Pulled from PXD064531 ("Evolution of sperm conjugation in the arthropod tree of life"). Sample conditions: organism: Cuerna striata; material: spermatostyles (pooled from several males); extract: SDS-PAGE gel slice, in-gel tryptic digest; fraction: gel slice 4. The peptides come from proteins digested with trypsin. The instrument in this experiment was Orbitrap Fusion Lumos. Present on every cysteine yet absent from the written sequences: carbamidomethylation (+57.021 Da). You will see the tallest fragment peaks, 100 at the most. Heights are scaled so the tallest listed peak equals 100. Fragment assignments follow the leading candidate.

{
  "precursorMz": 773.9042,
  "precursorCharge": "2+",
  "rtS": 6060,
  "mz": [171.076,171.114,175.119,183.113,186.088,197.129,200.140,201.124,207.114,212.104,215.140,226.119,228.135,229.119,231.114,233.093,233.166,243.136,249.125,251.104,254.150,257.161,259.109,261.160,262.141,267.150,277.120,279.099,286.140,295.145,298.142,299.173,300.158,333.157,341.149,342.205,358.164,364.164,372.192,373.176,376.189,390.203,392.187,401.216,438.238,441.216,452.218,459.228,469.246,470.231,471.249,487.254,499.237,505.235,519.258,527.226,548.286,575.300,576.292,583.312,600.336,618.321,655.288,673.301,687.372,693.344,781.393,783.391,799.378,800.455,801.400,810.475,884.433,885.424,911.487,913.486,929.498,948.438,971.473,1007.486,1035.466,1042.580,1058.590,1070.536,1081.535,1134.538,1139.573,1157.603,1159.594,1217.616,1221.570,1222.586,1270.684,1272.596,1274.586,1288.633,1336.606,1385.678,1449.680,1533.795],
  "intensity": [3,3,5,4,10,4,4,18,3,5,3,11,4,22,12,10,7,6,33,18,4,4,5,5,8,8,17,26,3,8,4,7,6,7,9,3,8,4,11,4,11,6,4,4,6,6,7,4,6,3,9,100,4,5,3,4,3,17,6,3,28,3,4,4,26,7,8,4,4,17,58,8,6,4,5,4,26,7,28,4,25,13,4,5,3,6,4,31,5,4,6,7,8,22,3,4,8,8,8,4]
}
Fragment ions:
- y_2+, 262.141
- y_4+, 487.254
- y_5+, 600.336
- y_6+, 687.372
- y_7+, 800.455
- y_8+, 929.498
- y_9+, 1042.580
- y_11+, 1270.684
- b_2+, 277.120
- b_3+, 390.203
- b_4+, 505.235
- b_5+, 618.321
- b_10+, 1157.603
- y_3-NH3+, 373.176
- y_4-H2O+, 469.246
- y_4-NH3+, 470.231
- y_5-NH3+, 583.312
- y_8-H2O+, 911.487
- b_2-H2O+, 259.109
- b_3-H2O+, 372.192
- a_2+, 249.125
- int PQD, 341.149
- int LDL, 342.205
- int DLE, 358.164
- int FLD, 376.189
- int LDLE, 471.249
Suggested sequence: EFLDLELSLPQDK
Probability: 99%
PTMs: none; Molecular formula: C70H111N15O24; Mass error: +0.8 ppm; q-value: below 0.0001; Neutral mass: 1545.794 Da; Stretches of unproven order: E1-F2, D12-K13
Another precursor seems to contribute: YDLGQFFLDSVSM[Oxidation]PEHYQK/3 at m/z 774.02, with b_2+ 279.099, y_3+ 438.238, y_4+ 575.300, y_8+ 1035.466, y_9+ 1134.538, y_10+ 1221.570, y_12+ 1449.680